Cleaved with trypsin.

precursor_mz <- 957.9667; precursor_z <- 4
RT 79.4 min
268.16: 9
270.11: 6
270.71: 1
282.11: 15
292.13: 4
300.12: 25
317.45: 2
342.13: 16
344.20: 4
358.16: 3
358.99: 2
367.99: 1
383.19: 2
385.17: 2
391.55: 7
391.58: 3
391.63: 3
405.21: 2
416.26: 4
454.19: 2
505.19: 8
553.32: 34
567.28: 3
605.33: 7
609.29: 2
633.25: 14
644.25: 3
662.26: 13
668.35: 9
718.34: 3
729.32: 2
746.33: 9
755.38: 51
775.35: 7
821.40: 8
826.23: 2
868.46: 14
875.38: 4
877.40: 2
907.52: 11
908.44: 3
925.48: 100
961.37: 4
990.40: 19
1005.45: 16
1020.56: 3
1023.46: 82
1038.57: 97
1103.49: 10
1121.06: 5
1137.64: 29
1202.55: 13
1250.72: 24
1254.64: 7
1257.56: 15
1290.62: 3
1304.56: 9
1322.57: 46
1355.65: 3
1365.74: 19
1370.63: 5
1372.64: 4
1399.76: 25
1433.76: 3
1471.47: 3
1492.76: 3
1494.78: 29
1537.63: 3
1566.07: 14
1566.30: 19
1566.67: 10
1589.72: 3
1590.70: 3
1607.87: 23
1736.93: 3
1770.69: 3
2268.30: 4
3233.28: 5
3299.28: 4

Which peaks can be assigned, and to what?
268.16 (int PGL), 270.11 (int DPG), 282.11 (int SDP-H2O), 292.13 (int YQ), 300.12 (int SDP), 342.13 (int PDE), 344.20 (b3-H2O), 358.16 (int LED), 383.19 (int DPGL), 405.21 (int YQL), 416.26 (y3), 454.19 (int PSDPG), 505.19 (int PDEY), 553.32 (y4), 567.28 (int PSDPGL), 605.33 (b5), 609.29 (int PGLPDE), 633.25 (int PDEYQ), 668.35 (y5), 746.33 (int PDEYQL), 755.38 (y6), 821.40 (b7), 868.46 (y7), 908.44 (b8), 925.48 (y8), 1005.45 (b9-H2O), 1020.56 (y9-H2O), 1023.46 (b9), 1038.57 (y9), 1103.49 (b10-NH3), 1137.64 (y10), 1250.72 (y11), 1304.56 (b12-H2O), 1322.57 (b12), 1365.74 (y12), 1494.78 (y13), 1589.72 (b15), 1607.87 (y14)

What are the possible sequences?
FTIKDTDSDPSDPGLPDEYQLEDLVLGISDHIQR - 99%

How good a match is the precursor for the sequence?
m/z calculated: 957.9667. Resulting error: 0.0 ppm.

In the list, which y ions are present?
y3, y4, y5, y6, y7, y8, y9, y10, y11, y12, y13 and y14.